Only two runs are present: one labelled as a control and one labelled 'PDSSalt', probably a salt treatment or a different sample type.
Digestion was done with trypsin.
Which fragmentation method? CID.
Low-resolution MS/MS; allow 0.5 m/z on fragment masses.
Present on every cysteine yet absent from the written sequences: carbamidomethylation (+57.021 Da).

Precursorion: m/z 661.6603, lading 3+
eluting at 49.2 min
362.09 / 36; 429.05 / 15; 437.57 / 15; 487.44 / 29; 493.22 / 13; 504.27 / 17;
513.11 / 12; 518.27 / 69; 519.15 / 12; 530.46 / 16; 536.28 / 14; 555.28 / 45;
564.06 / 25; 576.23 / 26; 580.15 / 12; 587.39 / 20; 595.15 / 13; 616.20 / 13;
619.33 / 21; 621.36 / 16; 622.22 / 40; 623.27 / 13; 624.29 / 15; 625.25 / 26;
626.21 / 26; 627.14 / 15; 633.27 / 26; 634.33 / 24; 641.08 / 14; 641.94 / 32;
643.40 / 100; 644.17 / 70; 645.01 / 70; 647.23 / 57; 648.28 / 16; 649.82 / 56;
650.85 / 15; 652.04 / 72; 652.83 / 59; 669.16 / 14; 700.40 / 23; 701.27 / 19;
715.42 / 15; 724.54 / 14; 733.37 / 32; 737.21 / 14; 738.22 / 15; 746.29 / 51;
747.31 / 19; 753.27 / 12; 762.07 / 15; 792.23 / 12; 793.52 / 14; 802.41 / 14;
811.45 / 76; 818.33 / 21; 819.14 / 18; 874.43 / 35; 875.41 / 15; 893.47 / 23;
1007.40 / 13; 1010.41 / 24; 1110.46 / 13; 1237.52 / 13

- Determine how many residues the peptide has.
  Number of residues: 18.

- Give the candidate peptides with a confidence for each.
  SNQYESTSLVQVEGVNTK
Certainty: 99%

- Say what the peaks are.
  b15^2 = 811.45, y5 = 518.27, y6 = 647.23, y7 = 746.29, b10^2 = 555.28, b5 = 622.22, y3 = 362.09, y8 = 874.43, b13^2 = 733.37, y9^2 = 487.44, b9 = 1010.41, b11^2 = 619.33, y11^2 = 587.39, y7+i = 747.31, y6+i = 648.28, y8+i = 875.41, b14^2 = 762.07, b15-18^2 = 802.41, b13-18^2 = 724.54, b5+i = 623.27, b11 = 1237.52, b4 = 493.22, y5+i = 519.15

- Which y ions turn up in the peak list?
  y3, y5, y6, y7, y8, y9 and y11.

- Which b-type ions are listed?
  b4, b5, b9, b10, b11, b13, b14 and b15.